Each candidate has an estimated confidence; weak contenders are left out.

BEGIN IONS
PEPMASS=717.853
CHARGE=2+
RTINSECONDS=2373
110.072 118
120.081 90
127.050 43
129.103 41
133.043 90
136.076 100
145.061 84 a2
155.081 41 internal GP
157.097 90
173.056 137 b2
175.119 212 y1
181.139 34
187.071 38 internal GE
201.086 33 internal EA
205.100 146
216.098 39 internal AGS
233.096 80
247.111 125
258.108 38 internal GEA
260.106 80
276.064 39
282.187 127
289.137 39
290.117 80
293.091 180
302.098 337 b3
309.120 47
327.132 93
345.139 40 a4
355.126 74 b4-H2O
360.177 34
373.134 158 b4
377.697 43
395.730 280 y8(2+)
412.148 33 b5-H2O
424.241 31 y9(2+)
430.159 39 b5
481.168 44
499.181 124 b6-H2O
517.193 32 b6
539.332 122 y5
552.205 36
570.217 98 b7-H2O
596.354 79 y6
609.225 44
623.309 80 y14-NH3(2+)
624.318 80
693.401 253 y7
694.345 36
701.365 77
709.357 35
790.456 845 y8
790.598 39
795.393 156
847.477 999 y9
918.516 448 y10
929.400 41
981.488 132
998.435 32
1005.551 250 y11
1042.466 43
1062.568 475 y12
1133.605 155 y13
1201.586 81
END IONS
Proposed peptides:
1. N(+0.98)GEAGSAGPPGPPGLR - 99%
PTMs: deamidation on N1 | Theoretical neutral mass: 1433.6899 Da | Share of listed intensity explained: 68% | Cleavages seen: 11 of 15 | Protein match: Collagen alpha-2(I) chain (COL1A2, P08123) | Position in protein: 384-399 | Observed mass: 1433.691 Da | Order taken from the database: N1-G2, P12-L15

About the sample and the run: The sample analysed here came from Homo sapiens. Conditions of this sample: run type: fraction series; material: primary fibroblasts, quiescent; genotype: mixed 1:1: Atg5 knockout and wild type with vector; method: SILAC 13C6 Arg/Lys heavy (wild type) vs light (Atg5-/-), high-pH fractionation, Q Exactive; silac mix: heavy wild type plus vector, light Atg5-/-; fraction: fraction 3. Fragmentation mode: HCD.